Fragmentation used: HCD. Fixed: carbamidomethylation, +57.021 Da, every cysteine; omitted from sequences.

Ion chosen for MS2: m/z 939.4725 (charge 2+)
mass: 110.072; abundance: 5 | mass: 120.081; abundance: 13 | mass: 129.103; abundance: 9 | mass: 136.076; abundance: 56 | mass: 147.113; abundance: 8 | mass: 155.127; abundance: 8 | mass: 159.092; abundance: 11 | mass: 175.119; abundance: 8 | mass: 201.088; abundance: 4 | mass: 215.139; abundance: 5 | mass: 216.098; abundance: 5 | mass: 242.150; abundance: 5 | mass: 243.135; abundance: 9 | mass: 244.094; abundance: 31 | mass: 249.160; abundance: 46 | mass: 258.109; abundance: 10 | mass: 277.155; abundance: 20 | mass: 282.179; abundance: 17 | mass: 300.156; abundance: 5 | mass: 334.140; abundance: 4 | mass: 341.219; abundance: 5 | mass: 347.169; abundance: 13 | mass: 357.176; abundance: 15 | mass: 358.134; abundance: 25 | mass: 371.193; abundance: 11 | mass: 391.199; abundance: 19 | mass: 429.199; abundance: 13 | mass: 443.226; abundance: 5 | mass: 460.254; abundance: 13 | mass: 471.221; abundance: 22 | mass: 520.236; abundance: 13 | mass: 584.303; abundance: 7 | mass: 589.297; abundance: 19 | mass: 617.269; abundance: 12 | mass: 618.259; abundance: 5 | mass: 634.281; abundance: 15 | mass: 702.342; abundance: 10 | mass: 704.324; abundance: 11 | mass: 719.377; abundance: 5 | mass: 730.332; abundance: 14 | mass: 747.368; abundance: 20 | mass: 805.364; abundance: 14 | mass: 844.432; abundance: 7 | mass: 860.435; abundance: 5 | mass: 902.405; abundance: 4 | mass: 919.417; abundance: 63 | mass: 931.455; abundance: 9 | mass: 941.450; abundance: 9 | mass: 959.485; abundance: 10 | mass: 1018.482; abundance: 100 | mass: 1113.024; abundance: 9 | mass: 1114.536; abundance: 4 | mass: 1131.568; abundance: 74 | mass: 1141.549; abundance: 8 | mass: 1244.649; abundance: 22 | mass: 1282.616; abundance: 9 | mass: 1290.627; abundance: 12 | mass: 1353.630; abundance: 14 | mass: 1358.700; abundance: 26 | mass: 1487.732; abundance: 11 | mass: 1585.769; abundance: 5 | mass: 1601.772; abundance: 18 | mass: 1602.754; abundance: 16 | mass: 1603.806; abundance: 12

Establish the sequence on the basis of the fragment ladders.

Converting the precursor at m/z 939.4725 (2+) to neutral mass gives 1876.930 Da.

y series, C-terminal end first, starting from the mass of water plus a proton (19.018):
y 347.169: +328.151 = a gap (residues unknown)
y 460.254: +113.085 = L/I
y 589.297: +129.043 = E
y 704.324: +115.027 = D
y 805.364: +101.040 = T
y 919.417: +114.053 = N
y 1018.482: +99.065 = V
y 1131.568: +113.086 = L/I
y 1244.649: +113.081 = L/I
y 1358.700: +114.051 = N
y 1487.732: +129.032 = E
y 1601.772: +114.040 = N
The gap from the last y ion to the whole peptide (MH+) is 276.17, which corresponds to a gap, perhaps L/I + Y

b fragments, read from the N-terminus, starting with one proton (1.007):
b2 277.155: +276.148 = a gap, perhaps L/I + Y
b3 391.199: +114.044 = N
b4 520.236: +129.037 = E
b5 634.281: +114.045 = N
b6 747.368: +113.087 = L/I
b7 860.435: +113.067 = L/I

From these steps alone: <gap 276.148>NENLLVNTDEL<gap 328.151>. I and L are not distinguished.

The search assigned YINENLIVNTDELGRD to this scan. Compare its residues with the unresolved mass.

276.148 Da is YI, whose residues add up to 276.147.
328.151 Da is GRD, whose residues add up to 328.150.
The peptide's calculated mass is 1876.917 Da.

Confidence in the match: almost certain
Peaks accounted for: {"y9": 1018.482, "y10": 1131.568, "y8": 919.417, "Imm-Y": 136.076, "a2": 249.160, "int. NE": 244.094, "y12": 1358.700, "int. NEN": 358.134, "int. INEN": 471.221, "y11": 1244.649, "b2": 277.155, "b6": 747.368, "y5": 589.297, "b3": 391.199, "y14": 1601.772, "int. INE": 357.176, "b5": 634.281, "b6-17": 730.332, "y7": 805.364, "y4": 460.254, "b4": 520.236, "y3": 347.169, "y13": 1487.732, "y6": 704.324, "int. EL": 243.135, "int. ELG": 300.156, "int. NLI": 341.219, "b7": 860.435, "y4-17": 443.226, "int. NT": 216.098, "a6": 719.377, "int. EL-28": 215.139, "y10-17": 1114.536}